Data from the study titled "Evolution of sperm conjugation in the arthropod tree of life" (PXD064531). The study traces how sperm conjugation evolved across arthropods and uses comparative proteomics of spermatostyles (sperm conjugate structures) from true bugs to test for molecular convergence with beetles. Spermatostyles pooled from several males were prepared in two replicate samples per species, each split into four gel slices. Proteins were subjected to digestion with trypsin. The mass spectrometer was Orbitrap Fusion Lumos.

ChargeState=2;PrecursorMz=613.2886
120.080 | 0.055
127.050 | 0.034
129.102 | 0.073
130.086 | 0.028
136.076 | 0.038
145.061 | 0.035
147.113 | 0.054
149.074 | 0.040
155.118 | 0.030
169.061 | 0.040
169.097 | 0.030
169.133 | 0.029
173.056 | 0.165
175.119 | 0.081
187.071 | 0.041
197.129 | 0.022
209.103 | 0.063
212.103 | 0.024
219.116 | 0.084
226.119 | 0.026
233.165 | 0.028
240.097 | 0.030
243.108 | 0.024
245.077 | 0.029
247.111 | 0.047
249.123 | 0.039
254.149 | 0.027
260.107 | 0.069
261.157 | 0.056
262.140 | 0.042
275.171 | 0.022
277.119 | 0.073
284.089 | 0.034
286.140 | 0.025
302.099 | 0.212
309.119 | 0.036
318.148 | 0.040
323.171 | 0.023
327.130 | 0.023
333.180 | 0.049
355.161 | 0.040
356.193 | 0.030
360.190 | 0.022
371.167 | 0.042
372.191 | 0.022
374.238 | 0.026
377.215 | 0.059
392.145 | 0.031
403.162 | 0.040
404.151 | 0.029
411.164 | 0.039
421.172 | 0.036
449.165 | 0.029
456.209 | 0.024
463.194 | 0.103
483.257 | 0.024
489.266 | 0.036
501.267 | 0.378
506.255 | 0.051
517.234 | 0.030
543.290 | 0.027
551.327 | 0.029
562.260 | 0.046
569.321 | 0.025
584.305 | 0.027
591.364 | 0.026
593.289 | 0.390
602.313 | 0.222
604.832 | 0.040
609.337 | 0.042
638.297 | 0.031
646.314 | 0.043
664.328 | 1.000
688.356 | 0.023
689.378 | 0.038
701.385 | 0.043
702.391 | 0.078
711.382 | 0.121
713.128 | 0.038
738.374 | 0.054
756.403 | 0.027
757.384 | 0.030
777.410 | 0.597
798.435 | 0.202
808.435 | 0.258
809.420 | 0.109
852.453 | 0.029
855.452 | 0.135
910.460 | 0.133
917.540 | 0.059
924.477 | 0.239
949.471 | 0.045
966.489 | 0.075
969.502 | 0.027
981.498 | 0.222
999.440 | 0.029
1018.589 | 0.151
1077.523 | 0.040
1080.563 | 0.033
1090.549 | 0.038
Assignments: 175.119 y1 | 377.215 y3 | 506.255 y4 | 593.289 y5 | 664.328 y6 | 777.410 y7 | 924.477 y8 | 173.056 b2 | 302.099 b3 | 449.165 b4 | 360.190 y3-NH3 | 646.314 y6-H2O | 284.089 b3-H2O | 145.061 a2 | 421.172 a4 | 392.145 DEF internal | 120.080 F immonium
Matches:
#1 GDEFLASETTR, very high
PTMs: none; Monoisotopic mass: 1224.5622 Da; Precursor error: +0.3 ppm; Bonds covered: 8 of 10; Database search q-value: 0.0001; Protein match: Endoplasmic reticulum resident protein 29 (g.26488, A0A1B6EPV7); Measured neutral mass: 1224.563 Da